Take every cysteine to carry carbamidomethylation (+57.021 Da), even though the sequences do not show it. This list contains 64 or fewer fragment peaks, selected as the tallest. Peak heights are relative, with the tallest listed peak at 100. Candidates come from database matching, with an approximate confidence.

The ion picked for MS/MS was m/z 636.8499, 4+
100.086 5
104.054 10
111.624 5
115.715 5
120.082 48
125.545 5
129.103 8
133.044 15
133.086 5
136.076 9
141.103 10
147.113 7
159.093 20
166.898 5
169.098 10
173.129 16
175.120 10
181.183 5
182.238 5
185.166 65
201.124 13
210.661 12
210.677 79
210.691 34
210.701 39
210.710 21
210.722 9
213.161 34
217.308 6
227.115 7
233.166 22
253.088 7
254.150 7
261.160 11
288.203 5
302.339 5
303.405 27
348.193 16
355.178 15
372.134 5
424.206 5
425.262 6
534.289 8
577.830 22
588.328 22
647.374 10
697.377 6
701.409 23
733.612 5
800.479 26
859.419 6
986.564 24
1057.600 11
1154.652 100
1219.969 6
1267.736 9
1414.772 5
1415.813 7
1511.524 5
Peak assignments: y9 1154.652; a2 185.166; immonium F 120.082; b2 213.161; y6 800.479; y7 986.564; y5 701.409; y9²⁺ 577.830; y4 588.328; LF-CO internal 233.166; immonium W 159.093; SL-CO internal 173.129; SLF internal 348.193; immonium C(cam) 133.044; PAW internal 355.178; SL internal 201.124; LF internal 261.160; y8 1057.600; immonium M 104.054; PA-CO internal 141.103; y1 175.120; PA internal 169.098; immonium Y 136.076; y10 1267.736; y3 425.262; b9 859.419; y2 288.203
Best candidate: VILGGGMCAASLFIPAWVLYHIR
Certainty: confident
PTMs: only the fixed ones
Formula: C120H186N30O27S2
Theoretical neutral mass: 2543.3545 Da
Error: +6.3 ppm
Cleavages seen: 12 of 22
Protein: Cytochrome c oxidase subunit 8, isoform A (COX8, Q9VP19)
Position in protein: 40-62
Taxon: Drosophila melanogaster
Order taken from the database: V1-I2, L3-A9, A10-F13

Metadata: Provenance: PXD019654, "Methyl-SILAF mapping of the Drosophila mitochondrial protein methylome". The sample material stems from Drosophila melanogaster. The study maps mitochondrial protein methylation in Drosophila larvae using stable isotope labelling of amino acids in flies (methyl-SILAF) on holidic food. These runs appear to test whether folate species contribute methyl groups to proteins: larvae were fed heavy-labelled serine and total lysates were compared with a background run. The sample was digested using trypsin. For these spectra the fragmentation method was HCD.